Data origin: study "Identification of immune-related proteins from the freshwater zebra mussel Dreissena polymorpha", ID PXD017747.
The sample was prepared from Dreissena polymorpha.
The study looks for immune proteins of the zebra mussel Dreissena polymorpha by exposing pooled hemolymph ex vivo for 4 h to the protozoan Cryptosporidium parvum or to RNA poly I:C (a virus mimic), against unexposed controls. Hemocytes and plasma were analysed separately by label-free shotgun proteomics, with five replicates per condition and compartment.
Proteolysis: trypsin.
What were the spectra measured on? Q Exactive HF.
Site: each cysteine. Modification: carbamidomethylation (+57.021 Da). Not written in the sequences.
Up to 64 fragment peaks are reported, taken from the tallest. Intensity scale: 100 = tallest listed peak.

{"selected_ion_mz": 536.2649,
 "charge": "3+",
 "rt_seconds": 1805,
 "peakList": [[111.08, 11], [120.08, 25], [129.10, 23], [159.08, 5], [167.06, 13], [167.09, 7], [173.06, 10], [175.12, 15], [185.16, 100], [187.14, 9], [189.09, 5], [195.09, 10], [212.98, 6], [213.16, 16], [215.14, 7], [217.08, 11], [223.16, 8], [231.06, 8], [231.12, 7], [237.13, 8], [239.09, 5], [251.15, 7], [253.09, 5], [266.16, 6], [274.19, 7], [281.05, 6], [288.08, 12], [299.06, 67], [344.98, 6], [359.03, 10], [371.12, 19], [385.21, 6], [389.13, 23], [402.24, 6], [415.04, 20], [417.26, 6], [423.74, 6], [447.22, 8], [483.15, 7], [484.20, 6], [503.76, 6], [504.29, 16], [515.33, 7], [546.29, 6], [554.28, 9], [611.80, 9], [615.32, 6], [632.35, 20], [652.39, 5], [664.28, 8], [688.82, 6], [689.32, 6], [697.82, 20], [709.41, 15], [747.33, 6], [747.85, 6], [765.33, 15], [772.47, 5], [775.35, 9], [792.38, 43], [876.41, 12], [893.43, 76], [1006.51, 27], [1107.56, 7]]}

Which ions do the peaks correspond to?
185.16 a_2; 893.43 y_7; 792.38 y_6; 1006.51 y_8; 389.13 int GDDT; 129.10 y_1-H2O; 697.82 y_12++; 632.35 y_5; 213.16 b_2; 504.29 y_4; 876.41 y_7-NH3; 288.08 int GDD; 217.08 int DT; 173.06 int GD; 554.28 y_9++; 187.14 int TL-CO; 611.80 y_10++; 775.35 y_6-NH3; 447.22 y_7++; 231.06 int DD; 1107.56 y_9; 215.14 int TL; 689.32 y_12-H2O++ isotope; 503.76 y_8++; 417.26 y_3; 615.32 y_5-NH3; 688.82 y_12-H2O++; 189.09 int DT-CO

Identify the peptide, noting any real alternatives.
LVGDDTLTCQSNRK [99%]

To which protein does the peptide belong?
Sushi, von Willebrand factor type A, EGF and pentraxin domain-containing protein 1 (DPMN_082572, A0A9D3Y9H7), residues 1618 to 1631.

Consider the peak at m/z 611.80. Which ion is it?
The peak at m/z 611.80 is the ion y_10++, which here means the last 10 residues (DTLTCQSNRK), charge 2+.

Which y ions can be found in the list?
y3, y4, y5, y6, y7, y8, y9, y10 and y12.